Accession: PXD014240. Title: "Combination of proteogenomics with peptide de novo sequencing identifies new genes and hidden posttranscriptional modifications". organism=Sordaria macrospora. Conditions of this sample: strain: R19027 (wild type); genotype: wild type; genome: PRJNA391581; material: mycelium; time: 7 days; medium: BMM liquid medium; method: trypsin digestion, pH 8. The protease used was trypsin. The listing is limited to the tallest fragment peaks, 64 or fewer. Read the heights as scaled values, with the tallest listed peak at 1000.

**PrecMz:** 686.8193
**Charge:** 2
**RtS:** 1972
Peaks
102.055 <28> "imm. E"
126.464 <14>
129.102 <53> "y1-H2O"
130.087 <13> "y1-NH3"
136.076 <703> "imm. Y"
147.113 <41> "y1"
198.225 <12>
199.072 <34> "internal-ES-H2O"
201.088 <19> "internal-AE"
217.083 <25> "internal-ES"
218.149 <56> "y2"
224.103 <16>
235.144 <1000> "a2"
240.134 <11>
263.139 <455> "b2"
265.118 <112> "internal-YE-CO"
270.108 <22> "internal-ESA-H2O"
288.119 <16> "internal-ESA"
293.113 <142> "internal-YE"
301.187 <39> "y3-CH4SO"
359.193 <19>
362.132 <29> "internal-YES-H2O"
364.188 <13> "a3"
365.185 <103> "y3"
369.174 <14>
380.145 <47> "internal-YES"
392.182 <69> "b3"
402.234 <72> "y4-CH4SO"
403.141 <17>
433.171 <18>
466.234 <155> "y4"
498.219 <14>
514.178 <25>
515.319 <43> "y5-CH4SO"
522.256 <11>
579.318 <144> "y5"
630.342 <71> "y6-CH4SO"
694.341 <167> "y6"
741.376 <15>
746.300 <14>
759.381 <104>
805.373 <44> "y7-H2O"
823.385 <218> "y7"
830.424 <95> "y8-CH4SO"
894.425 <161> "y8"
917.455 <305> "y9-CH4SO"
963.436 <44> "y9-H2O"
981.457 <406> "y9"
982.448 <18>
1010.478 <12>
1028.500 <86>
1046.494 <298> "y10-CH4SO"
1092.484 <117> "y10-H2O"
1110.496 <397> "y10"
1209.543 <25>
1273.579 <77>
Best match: VYESAEDLTM(ox)AK
Confidence in the match: 99%
Modified residues: oxidation on M10
Calculated mass: 1371.6228 Da
Error: +0.9 ppm
Explained intensity: 92%
Backbone bonds with an ion: 10 of 11
Protein: Catalase (SMACR_04557, A0A8S8ZIV8)
Measured neutral mass: 1371.624 Da